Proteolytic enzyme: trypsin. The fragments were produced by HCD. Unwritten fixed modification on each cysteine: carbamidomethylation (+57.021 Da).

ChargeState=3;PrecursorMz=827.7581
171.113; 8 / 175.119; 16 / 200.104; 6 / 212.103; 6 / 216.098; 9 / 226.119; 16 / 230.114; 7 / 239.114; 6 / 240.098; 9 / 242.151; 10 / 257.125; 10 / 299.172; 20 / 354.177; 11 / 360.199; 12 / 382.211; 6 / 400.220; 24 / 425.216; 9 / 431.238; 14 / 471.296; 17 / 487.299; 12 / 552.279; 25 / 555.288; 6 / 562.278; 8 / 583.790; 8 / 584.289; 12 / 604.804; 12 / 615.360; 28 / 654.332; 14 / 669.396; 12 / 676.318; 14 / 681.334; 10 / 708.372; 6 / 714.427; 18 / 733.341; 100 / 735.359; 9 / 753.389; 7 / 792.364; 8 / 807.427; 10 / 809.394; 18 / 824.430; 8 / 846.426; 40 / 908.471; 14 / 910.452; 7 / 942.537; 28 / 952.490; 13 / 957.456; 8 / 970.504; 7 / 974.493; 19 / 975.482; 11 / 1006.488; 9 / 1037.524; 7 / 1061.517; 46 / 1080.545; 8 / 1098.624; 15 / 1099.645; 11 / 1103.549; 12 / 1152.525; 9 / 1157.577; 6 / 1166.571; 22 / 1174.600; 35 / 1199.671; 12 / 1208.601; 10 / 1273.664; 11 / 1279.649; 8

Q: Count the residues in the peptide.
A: Residues: 23.

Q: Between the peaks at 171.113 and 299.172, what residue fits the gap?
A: The two peaks differ by 128.059; this matches glutamine (Q), residue mass 128.059.

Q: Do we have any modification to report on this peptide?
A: No, none.

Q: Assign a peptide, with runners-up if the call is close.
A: VAQTPQQAQQQVLSQIGNMAGQR
ID confidence: very strong

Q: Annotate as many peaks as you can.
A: y1 = 175.119, y3 = 360.199, y4 = 431.238, y5 = 562.278, y6 = 676.318, y7 = 733.341, y8 = 846.426, y9 = 974.493, y10 = 1061.517, y11 = 1174.600, y12 = 1273.664, b2 = 171.113, b3 = 299.172, b4 = 400.220, b7 = 753.389, b8 = 824.430, b9 = 952.490, b10 = 1080.545, b11 = 1208.601, y9-NH3 = 957.456, y11-NH3 = 1157.577, b4-H2O = 382.211, internal AQ = 200.104, internal QT-H2O = 212.103, internal SQ = 216.098, internal PQ = 226.119, internal QT = 230.114, internal QQ = 257.125, internal PQQ = 354.177, internal PQQA = 425.216, internal PQQAQQ = 681.334
Further peaks fit a co-eluting peptide: LQVEHTVTEEITGVDLVQAQIR (3+, m/z 826.78): b2 = 242.151, y4 = 487.299, y5 = 615.360, b6 = 708.372, y6 = 714.427, y8 = 942.537, b9 = 1037.524, y10 = 1098.624, b10 = 1166.571, y11 = 1199.671, b11 = 1279.649